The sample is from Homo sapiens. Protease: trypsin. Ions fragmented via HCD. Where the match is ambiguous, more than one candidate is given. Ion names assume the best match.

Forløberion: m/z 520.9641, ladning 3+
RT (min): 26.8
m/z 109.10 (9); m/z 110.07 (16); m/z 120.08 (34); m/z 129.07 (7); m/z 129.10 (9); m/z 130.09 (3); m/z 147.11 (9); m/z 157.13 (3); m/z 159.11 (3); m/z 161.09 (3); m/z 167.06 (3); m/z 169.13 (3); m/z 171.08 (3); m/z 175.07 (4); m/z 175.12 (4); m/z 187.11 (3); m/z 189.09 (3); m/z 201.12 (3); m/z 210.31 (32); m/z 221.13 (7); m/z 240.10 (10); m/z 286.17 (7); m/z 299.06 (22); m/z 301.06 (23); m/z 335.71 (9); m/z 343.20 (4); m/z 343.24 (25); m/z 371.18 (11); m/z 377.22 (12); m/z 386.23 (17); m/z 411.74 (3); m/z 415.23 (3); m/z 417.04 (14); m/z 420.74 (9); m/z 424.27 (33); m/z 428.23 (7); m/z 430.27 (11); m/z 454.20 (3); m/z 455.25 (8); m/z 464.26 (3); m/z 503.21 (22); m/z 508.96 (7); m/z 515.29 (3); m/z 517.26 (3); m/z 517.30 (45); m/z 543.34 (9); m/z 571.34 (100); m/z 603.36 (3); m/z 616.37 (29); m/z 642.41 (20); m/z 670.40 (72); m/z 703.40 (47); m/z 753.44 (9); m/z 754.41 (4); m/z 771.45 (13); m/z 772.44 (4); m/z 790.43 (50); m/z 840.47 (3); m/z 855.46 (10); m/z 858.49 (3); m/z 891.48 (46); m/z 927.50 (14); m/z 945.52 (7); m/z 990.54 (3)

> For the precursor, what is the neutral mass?
(m/z − 1.00728) × 3 = 1559.870 Da.

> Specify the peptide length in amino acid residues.
A total of 15 residues.

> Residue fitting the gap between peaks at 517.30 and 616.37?
Gap of 99.07 observed, consistent with residue mass 99.07 for valine (V).

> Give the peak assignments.
147.11: y1 +K; 343.24: y3 +PV; 430.27: y4 +S; 517.30: y5 +S; 616.37: y6 +V; 703.40: y7 +S; 790.43: y8 +S; 891.48: y9 +T; 990.54: y10 +V; 424.27: b4; 571.34: b5 +F; 286.17: b5^2; 670.40: b6 +V; 335.71: b6^2; 771.45: b7 +T; 386.23: b7^2; 858.49: b8 +S; 945.52: b9 +S; 129.10: y1-H2O; 130.09: y1-NH3; 343.20: y7-H2O^2; 753.44: b7-H2O; 377.22: b7-H2O^2; 840.47: b8-H2O; 420.74: b8-H2O^2; 927.50: b9-H2O; 464.26: b9-H2O^2; 543.34: a5; 642.41: a6; 515.29: parent-NH3^3; 159.11: internal SV-CO; 161.09: internal TS-CO; 171.08: internal TS-H2O; 175.07: internal SS; 187.11: internal SV; 189.09: internal TS; 201.12: internal VT; 120.08: immonium F

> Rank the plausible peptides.
1. RPAVFVTSSVSSPVK | 99%

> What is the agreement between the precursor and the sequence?
Theory gives m/z 520.9630; the error is then +2.1 ppm.